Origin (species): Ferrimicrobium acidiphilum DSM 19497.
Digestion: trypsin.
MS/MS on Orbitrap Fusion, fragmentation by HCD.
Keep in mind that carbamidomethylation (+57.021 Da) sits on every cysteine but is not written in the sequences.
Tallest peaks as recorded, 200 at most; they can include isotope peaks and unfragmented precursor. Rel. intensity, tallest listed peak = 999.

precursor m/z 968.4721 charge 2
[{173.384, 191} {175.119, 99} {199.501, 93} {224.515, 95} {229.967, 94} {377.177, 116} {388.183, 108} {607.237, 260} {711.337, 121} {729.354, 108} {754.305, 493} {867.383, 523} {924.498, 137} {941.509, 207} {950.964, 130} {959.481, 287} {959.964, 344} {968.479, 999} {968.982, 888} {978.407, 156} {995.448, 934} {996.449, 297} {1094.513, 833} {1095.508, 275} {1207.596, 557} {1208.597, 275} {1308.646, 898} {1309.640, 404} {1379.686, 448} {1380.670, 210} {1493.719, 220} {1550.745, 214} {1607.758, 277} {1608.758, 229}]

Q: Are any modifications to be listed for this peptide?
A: None to report.

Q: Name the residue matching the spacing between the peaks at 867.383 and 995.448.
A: The step is 128.065; glutamine (Q) has residue mass 128.059 and matches it.

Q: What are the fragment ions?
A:
  175.119 y1 +R
  377.177 y3 +SD
  607.237 y5 +DD
  754.305 y6 +F
  867.383 y7 +L
  995.448 y8 +Q
  1094.513 y9 +V
  1207.596 y10 +L
  1308.646 y11 +T
  1379.686 y12 +A
  1493.719 y13 +N
  1550.745 y14 +G
  1607.758 y15 +G
  729.354 b9
  941.509 b11 +LV
  978.407 y8-NH3
  711.337 b9-H2O
  959.481 p-H2O 2+
  959.964 p-NH3 2+
  968.479 p 2+
  968.982 p 2+ isotope
  996.449 y8 isotope
  1095.508 y9 isotope
  1208.597 y10 isotope
  1309.640 y11 isotope
  1608.758 y15 isotope

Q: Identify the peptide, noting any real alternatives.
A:
#1 LGSAGGNATLVQLFDDSDR (99%)

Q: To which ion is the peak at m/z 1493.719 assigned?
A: Ion: y13. m/z: 1493.719. Corresponds to the last 13 residues (NATLVQLFDDSDR), charge 1+.